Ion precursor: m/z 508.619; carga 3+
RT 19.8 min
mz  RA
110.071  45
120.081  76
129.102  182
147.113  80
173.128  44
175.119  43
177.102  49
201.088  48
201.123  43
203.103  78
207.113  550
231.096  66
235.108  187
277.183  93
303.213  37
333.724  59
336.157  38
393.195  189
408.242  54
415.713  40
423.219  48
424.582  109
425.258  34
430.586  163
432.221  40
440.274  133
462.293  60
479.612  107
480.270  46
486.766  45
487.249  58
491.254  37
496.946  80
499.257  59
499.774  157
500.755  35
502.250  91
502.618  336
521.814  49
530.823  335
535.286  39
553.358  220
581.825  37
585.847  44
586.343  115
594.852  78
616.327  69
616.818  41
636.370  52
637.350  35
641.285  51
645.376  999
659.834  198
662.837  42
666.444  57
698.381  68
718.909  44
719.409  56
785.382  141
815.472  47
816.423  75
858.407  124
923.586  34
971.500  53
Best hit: SFTQHSGLILHRK 0.99
Mods: none | Molecular formula: C68H110N22O18 | Calculated mass: 1522.8368 Da | Explained intensity: 65% | Bonds covered: 10 of 12 | Order not shown by the fragments: S6-L8
Peak labels:
147.113: y1
303.213: y2
440.274: y3
553.358: y4
277.183: y4^2
666.444: y5
333.724: y5^2
923.586: y8
462.293: y8^2
530.823: y9^2
594.852: y10^2
645.376: y11^2
430.586: y11^3
718.909: y12^2
479.612: y12^3
235.108: b2
336.157: b3
858.407: b8
971.500: b9
129.102: y1-18
521.814: y9-18^2
585.847: y10-18^2
586.343: y10-17^2
636.370: y11-18^2
207.113: a2
502.618: prec-18^3
110.071: Imm-H
120.081: Imm-F
719.409: y12^2 13C

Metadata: The sample: run type: standard. The technique used to fragment the peptides was HCD. These are synthetic peptides, not a digest.